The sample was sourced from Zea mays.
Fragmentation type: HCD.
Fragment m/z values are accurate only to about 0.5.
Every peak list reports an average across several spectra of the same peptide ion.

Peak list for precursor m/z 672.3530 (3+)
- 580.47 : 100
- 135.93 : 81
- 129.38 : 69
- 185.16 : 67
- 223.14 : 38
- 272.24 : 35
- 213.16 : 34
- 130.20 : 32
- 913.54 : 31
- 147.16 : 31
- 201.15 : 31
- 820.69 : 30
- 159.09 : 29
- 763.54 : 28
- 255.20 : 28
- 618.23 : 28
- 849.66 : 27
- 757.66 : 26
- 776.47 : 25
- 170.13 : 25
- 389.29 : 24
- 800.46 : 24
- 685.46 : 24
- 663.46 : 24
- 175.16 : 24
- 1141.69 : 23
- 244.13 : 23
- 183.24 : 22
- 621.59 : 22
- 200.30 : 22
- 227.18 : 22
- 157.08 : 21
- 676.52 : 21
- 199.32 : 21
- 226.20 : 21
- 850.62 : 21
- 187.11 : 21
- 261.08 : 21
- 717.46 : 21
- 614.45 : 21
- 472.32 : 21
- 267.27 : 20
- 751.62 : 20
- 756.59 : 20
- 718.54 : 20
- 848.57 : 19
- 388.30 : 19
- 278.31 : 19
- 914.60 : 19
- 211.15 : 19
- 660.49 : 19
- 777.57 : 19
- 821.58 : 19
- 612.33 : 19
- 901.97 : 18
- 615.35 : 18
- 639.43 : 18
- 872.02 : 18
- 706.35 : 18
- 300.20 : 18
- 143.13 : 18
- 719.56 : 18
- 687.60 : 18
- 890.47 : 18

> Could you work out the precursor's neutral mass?
Subtract 1.00728 from the m/z and multiply the result by 3: 2014.037 Da.

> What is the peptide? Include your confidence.
VLYNGVEVDIHDTTALQK (secure)

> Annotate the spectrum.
{"135.93": "Imm-Y", "185.16": "a2", "213.16": "b2", "913.54": "y8", "147.16": "y1", "820.69": "y15++", "763.54": "y14++", "776.47": "y7", "685.46": "y12++", "1141.69": "y10", "472.32": "b4-H2O", "388.30": "y3", "914.60": "y8 M+1", "901.97": "y16++"}

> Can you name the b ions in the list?
b2.